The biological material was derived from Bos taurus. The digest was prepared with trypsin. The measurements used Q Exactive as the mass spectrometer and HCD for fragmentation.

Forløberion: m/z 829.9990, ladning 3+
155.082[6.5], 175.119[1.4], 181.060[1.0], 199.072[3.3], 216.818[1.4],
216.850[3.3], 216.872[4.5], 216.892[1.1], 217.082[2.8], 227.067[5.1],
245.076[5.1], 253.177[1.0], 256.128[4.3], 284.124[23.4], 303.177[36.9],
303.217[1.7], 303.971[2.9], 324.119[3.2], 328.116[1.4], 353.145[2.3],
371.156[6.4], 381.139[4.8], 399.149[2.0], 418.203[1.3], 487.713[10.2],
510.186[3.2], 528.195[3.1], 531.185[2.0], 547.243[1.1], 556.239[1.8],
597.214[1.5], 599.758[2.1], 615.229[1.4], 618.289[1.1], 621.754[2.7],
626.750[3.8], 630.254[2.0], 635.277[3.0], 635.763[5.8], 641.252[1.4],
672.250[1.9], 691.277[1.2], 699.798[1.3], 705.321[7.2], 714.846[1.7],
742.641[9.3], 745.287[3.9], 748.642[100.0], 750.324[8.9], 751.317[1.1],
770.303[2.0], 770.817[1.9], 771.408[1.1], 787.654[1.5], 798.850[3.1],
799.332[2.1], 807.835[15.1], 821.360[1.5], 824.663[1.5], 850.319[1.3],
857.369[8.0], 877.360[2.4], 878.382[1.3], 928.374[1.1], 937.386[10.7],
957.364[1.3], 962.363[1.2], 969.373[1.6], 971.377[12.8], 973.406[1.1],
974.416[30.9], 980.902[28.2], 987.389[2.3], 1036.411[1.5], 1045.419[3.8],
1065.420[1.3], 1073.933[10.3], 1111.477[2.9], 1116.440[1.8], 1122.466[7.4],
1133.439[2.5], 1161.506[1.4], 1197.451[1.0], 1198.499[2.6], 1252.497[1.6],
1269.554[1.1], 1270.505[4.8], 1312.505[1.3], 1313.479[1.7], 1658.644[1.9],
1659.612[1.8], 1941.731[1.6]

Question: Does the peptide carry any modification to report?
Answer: The answer is yes: carbamidomethylation on C7.

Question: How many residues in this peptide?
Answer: 23 amino acid residues.

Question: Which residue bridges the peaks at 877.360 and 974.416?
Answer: The observed gap, 97.056, agrees with the residue mass of proline (P), 97.053.

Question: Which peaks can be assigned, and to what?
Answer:
155.082	int(PG)
175.119	y1
217.082	a2
227.067	b2-H2O
245.076	b2
284.124	int(PGE)
303.177	y2
324.119	b3-H2O
371.156	a4
381.139	b4-H2O
399.149	b4
418.203	y3
487.713	y9++
510.186	b5-H2O
528.195	b5
531.185	int(PGESC(cam))
547.243	y4
556.239	y10++
597.214	b6-H2O
599.758	y11++
615.229	b6
618.289	y5
630.254	int(PGESC(cam)V)
635.277	y12++
691.277	y13-NH3++
699.798	y13++
705.321	y6
748.642	y21+++
750.324	y14++
799.332	y15-NH3++
807.835	y15++
857.369	y16++
877.360	y8
928.374	y17-H2O++
937.386	y17++
962.363	b19-H2O++
971.377	b19++
974.416	y9
980.902	y18++
1036.411	y19-H2O++
1045.419	y19++
1065.420	y20-NH3++
1073.933	y20++
1111.477	y10
1122.466	y21++
1198.499	y11
1269.554	y12
1941.731	b19

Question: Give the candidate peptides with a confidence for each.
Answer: EDPGESC(cam)VDTEASHPGDSAEDQR
Chance of being right: 99%